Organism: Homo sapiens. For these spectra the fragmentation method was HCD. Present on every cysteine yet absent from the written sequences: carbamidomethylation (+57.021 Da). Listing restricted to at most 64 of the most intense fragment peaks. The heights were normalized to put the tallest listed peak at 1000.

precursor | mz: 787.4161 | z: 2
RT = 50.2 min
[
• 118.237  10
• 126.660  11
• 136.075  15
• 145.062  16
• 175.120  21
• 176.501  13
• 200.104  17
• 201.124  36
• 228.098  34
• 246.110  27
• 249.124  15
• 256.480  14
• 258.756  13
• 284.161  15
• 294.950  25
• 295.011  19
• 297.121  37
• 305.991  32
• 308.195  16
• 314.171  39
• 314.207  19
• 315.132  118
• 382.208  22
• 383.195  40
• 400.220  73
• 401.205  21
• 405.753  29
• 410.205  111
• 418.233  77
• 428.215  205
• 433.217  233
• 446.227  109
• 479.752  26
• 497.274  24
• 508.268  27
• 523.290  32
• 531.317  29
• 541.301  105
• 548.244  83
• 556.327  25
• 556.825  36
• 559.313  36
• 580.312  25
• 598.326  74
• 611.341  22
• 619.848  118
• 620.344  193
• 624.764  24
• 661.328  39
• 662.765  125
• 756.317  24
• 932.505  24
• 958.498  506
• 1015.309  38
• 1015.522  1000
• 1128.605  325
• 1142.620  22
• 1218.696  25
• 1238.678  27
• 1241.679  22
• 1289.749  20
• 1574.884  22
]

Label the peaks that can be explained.
175.120 (y1 +R) | 433.217 (y4 +GNS) | 548.244 (y5 +D) | 661.328 (y6 +L) | 958.498 (y9 +PSL) | 479.752 (y9 2+) | 1015.522 (y10 +G) | 508.268 (y10 2+) | 1128.605 (y11 +L) | 145.062 (b2 +SG) | 246.110 (b3 +T) | 446.227 (b5 +SL) | 559.313 (b6 +L) | 228.098 (b3-H2O) | 315.132 (b4-H2O) | 428.215 (b5-H2O) | 541.301 (b6-H2O) | 598.326 (b7-H2O) | 418.233 (a5) | 531.317 (a6) | 201.124 (internal-SL) | 314.207 (internal-SLL)

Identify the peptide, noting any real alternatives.
  SGTSLLGPSLLDGNSR (99%)

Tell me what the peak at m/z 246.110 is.
m/z 246.110 is due to b3, that is, the first 3 residues (SGT), charge 1+.

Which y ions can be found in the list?
y1, y4, y5, y6, y9, y10 and y11.